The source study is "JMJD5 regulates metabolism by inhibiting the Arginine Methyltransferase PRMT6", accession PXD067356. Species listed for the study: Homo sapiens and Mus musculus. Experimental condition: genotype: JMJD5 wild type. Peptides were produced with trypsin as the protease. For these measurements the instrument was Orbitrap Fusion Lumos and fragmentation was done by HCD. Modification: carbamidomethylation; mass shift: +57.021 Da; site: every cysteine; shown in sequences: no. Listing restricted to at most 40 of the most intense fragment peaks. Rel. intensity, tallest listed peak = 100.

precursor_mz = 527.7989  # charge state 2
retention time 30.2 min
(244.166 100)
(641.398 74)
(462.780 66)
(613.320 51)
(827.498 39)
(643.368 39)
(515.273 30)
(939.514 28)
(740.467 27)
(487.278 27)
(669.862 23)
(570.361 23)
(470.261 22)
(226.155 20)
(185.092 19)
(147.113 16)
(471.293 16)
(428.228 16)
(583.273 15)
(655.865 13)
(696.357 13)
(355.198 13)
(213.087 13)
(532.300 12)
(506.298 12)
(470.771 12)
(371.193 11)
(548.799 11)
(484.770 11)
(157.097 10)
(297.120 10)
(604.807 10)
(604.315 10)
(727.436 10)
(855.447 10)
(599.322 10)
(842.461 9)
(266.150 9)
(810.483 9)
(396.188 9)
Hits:
* [+43.0058]-SPSVAVVQPK	85%
* something else	15%
Modified residues: carbamylation on the N-terminus
Calculated monoisotopic mass: 1053.5819 Da
Error: +1.3 ppm
Matched intensity: 50%
Backbone bonds with an ion: 8 of 9
Protein match: Electrogenic aspartate/glutamate antiporter SLC25A12, mitochondrial (SLC25A12, O75746)
Location: 662-671
Protein's organism: Homo sapiens
Neutral mass: 1053.583 Da
Stretches of unproven order: V7-Q8
Labelled peaks: 147.113 y1+, 157.097 PS-CO internal, 185.092 PS internal, 226.155 y2-H2O+, 244.166 y2+, 297.120 b3-H2O+, 355.198 y3-NH3+, 396.188 b4-H2O+, 462.780 y9++, 471.293 y4+, 570.361 y5+, 641.398 y6+, 740.467 y7+, 827.498 y8+